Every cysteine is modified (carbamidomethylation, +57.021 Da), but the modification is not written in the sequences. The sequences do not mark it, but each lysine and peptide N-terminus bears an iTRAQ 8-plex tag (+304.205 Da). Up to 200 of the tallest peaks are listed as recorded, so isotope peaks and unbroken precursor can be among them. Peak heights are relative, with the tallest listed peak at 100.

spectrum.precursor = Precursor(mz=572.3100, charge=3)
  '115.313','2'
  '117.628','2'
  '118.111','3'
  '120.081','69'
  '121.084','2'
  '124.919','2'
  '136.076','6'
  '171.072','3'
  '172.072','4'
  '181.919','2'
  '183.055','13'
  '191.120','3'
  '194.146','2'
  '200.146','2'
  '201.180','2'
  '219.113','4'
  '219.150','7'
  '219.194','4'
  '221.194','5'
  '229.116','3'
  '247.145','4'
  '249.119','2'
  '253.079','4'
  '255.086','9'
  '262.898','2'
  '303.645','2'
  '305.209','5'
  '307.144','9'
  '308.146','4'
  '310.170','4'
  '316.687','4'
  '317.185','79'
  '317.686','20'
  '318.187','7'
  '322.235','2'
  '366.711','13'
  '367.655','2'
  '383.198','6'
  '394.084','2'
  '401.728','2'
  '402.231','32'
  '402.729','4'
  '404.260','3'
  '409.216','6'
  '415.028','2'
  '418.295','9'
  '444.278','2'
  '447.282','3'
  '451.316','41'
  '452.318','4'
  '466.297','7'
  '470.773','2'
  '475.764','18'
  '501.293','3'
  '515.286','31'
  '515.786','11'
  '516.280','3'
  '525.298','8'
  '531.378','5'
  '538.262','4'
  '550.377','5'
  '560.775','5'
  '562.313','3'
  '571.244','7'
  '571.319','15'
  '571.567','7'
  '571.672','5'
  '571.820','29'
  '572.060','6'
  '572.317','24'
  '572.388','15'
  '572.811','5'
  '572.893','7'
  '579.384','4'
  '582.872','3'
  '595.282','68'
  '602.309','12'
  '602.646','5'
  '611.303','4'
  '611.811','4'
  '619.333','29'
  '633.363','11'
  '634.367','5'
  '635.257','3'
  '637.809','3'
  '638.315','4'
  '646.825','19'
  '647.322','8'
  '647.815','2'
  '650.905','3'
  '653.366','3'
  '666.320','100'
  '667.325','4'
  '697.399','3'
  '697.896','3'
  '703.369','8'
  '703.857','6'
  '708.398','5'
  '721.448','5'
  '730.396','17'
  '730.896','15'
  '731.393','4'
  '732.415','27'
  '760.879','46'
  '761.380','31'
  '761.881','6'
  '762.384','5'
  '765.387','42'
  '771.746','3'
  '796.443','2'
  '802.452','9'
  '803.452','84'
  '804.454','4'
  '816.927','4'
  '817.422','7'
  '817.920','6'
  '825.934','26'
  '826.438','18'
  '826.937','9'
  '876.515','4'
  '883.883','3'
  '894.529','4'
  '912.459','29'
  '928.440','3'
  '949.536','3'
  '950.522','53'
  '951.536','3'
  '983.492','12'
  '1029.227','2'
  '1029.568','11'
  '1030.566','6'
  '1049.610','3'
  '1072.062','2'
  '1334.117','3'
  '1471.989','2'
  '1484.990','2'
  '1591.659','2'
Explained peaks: 409.216 is y3, 538.262 is y4, 595.282 is y5, 666.320 is y6, 765.387 is y7, 383.198 is y7^2+, 912.459 is y8, 983.492 is y9, 447.282 is b2, 562.313 is b3, 619.333 is b4, 732.415 is b5, 803.452 is b6, 950.522 is b7, 219.113 is int. AF, 219.150 is int. FV-CO, 247.145 is int. FV, 118.111 is reporter, 667.325 is y6 isotope, 804.454 is b6 isotope
Leading candidate: AADGLAFVAGESFR (0.99)
Modified residues: only the fixed ones
Bond coverage: 10 of 13
Source protein: UDP-N-acetylglucosamine--peptide N-acetylglucosaminyltransferase (PHATR_44040, B5Y558)
Position in protein: 109-122
Measured neutral mass: 1713.908 Da

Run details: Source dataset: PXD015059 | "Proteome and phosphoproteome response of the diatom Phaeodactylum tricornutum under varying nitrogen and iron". Sample organism: Phaeodactylum tricornutum. Conditions of this sample: material: cells. The protease here was trypsin. Acquisition was done on LTQ Orbitrap Velos.